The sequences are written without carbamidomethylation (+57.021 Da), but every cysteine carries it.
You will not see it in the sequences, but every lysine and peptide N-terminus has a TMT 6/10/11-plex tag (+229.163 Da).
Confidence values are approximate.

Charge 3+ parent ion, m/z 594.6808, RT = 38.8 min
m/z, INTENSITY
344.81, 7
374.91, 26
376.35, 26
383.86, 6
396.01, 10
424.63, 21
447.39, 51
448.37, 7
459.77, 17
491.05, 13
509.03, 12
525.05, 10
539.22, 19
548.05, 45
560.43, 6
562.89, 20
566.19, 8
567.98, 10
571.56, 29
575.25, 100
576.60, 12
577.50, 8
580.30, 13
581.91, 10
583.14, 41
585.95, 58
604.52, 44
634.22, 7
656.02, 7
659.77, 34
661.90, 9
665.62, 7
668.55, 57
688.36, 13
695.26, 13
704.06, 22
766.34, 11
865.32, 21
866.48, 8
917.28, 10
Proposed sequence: HLNATVN(deam)NLQAK
Confidence in the match: 0.75
Other candidates: HLNATVNN(deam)LQAK - 0.20
Localization is not certain.
From protein: Protein RUFY3 (RUFY3, Q7L099) | Protein's organism: Homo sapiens | Precursor neutral mass: 1781.021 Da
Matched peaks for the leading candidate: 344.81 -> y4++, 376.35 -> y1, 383.86 -> b5++, 447.39 -> y2, 448.37 -> y2 13C, 491.05 -> b7++, 509.03 -> y7++, 548.05 -> b8++, 566.19 -> a3, 575.25 -> y3, 604.52 -> b9++, 668.55 -> b10++, 688.36 -> y4, 704.06 -> b11++, 766.34 -> b5, 865.32 -> b6, 866.48 -> b6 13C, 917.28 -> y6

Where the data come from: Organism(s): Homo sapiens. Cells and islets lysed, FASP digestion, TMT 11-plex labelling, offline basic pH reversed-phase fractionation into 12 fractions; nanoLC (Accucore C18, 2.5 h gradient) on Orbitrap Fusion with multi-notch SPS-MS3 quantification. The sample: run type: fraction series; material: hiPSC-derived pancreatic endocrine cells and adult pancreatic islets (mixed in TMT pool); extract: basic pH reversed-phase peptide fraction. Protein cleavage by trypsin. For these measurements the instrument was Orbitrap Fusion and fragmentation was done by CID. MS2 resolution: low (0.5 m/z tolerance).